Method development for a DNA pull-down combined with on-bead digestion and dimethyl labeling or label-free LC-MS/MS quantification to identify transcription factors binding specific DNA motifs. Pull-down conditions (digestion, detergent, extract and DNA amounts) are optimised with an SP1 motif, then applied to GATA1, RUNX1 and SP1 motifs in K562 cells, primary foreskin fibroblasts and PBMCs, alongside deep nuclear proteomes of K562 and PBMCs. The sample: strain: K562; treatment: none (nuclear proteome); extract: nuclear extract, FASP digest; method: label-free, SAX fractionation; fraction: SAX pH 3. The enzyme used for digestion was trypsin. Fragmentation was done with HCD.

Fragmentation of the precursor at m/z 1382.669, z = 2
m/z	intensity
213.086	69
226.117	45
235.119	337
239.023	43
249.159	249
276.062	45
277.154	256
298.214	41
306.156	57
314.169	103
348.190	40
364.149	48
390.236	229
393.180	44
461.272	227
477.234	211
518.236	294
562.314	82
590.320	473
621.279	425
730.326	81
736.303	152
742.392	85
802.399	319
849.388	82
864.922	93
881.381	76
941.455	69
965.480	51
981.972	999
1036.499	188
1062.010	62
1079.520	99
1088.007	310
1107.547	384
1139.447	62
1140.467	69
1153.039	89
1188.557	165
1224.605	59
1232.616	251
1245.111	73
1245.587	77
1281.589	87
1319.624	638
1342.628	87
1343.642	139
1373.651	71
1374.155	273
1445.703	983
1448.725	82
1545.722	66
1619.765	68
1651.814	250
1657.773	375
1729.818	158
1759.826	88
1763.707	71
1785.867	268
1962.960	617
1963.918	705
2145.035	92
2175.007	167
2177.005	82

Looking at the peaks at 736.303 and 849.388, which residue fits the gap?
The spacing of 113.085 matches leucine or isoleucine (L/I), whose residue mass is 113.084.

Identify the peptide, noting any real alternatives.
YILAEPDPHAPDPEKLELDC(cam)WAGK (prob. 0.99)

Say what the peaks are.
621.279 (y5) | 736.303 (y6) | 849.388 (y7) | 1445.703 (y12) | 1657.773 (y14) | 864.922 (y15(2+)) | 1962.960 (y17) | 981.972 (y17(2+)) | 2175.007 (y19) | 1088.007 (y19(2+)) | 277.154 (b2) | 390.236 (b3) | 461.272 (b4) | 590.320 (b5) | 802.399 (b7) | 1036.499 (b9) | 1107.547 (b10) | 1319.624 (b12) | 1545.722 (b14) | 1245.587 (b21(2+)) | 249.159 (a2) | 1373.651 (precursor-H2O(2+)) | 1374.155 (precursor-NH3(2+)) | 213.086 (int. PD) | 235.119 (int. PH) | 276.062 (int. DC(cam)) | 298.214 (int. ILA) | 306.156 (int. PHA) | 314.169 (int. LAE) | 518.236 (int. PDPHA)

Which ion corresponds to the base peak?
Identity of m/z 981.972: y17(2+) - the last 17 residues (PHAPDPEKLELDCWAGK), charge 2+.